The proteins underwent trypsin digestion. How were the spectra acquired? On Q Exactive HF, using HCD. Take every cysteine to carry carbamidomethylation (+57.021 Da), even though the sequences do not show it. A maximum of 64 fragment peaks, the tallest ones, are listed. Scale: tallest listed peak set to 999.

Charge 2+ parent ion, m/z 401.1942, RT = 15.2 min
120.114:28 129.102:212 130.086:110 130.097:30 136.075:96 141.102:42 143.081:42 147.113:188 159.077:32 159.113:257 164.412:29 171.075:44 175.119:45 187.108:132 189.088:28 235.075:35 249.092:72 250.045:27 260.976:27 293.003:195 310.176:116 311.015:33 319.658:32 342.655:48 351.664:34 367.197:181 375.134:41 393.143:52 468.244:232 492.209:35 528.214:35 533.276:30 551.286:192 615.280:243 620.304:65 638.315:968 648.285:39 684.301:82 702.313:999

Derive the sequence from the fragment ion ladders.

The precursor ion (m/z 401.1942, charge 2+) has a neutral mass of 800.374 Da.

Start at 19.018 (water plus a proton) and follow the y series from the C-terminus:
y1 147.113: +128.095 = K
y2 310.176: +163.063 = Y
y3 367.197: +57.021 = G
y4 468.244: +101.047 = T
y5 615.280: +147.036 = M(+15.99)
y6 702.313: +87.033 = S
The whole peptide (MH+) lies 99.07 above the last y ion, matching V

b series, N-terminal residue first, counted from a proton (1.007):
b2 187.108: +186.101 = a mass that would fit S + V
b(n) 492.209: +305.101 = an unassigned stretch
Going from the last b ion to the whole peptide (MH+ minus water): 291.16 = a mass that would fit K + Y

Peptide: VSM[Oxidation]TGYK | calculated mass: 800.374 Da.

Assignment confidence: high
Peak labels: 129.102 [y(1)-H2O] | 130.086 [y(1)-NH3] | 136.075 [imm(Y)] | 147.113 [y(1)] | 159.077 [int. TG] | 159.113 [a(2)] | 187.108 [b(2)] | 235.075 [int. SM[Oxidation]] | 249.092 [int. M[Oxidation]T] | 310.176 [y(2)] | 319.658 [y(6)-CH4SO++] | 342.655 [y(6)-H2O++] | 351.664 [y(6)++] | 367.197 [y(3)] | 393.143 [int. SM[Oxidation]TG] | 468.244 [y(4)] | 492.209 [b(5)] | 615.280 [y(5)] | 638.315 [y(6)-CH4SO] | 684.301 [y(6)-H2O] | 702.313 [y(6)]